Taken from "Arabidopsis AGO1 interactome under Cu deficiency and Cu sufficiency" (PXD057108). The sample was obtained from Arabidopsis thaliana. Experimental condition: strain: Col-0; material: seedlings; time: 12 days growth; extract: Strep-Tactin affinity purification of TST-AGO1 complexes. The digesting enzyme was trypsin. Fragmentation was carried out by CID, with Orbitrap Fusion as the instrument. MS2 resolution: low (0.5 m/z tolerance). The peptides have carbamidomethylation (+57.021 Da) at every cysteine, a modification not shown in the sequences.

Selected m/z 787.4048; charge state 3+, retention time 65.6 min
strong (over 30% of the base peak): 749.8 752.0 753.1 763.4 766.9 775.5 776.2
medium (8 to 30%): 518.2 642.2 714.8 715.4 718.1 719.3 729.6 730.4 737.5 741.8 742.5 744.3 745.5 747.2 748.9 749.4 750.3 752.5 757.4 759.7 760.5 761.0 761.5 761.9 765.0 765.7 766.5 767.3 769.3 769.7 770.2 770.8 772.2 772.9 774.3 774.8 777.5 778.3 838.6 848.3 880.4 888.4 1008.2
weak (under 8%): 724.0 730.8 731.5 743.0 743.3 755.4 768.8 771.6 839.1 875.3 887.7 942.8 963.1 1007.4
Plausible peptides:
  FAKEFLDLIDAADATGHADIAR | low
Neutral mass: 2359.193 Da
Assigned peaks: b14-H2O^2+ at 752.0; y15^2+ at 755.4; b14^2+ at 761.0; y19^2+ at 1007.4